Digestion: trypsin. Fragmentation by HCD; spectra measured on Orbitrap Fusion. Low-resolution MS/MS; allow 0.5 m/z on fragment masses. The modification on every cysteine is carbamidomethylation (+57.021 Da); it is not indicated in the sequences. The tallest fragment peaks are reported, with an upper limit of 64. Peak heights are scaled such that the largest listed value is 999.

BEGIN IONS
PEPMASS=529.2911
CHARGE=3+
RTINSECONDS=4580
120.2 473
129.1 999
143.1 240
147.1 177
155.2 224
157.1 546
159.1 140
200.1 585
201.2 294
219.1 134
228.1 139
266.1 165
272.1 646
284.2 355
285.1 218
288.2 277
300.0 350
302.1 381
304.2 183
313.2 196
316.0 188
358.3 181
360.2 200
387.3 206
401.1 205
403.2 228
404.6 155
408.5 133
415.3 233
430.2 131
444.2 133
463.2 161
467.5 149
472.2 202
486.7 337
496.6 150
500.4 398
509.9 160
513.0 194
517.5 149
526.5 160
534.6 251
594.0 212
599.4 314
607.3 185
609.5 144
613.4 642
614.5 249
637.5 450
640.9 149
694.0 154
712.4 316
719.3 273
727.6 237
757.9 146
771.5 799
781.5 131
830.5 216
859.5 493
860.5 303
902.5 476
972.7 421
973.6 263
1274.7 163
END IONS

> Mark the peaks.
147.1 y1 +K, 284.2 y2 +H, 613.4 y5 +SLE, 712.4 y6 +V, 859.5 y7 +F, 430.2 y7++, 972.7 y8 +L, 358.3 y9+++ +V, 594.0 y10++ +D, 637.5 y11++ +S, 694.0 y12++ +L, 463.2 y12+++, 757.9 y14++ +GA, 129.1 b2 +AG, 200.1 b3 +A, 313.2 b4 +L, 157.1 b4++, 266.1 y2-H2O, 486.7 y8++ or y13+++, 120.2 imm(F), 614.5 y5 iso1, 860.5 y7 iso1

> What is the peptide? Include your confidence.
1. AGALSDVLFVSLEHK - high

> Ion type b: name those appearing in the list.
b2, b3 and b4.

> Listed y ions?
y1, y2, y5, y6, y7, y8, y9, y10, y11, y12 and y14.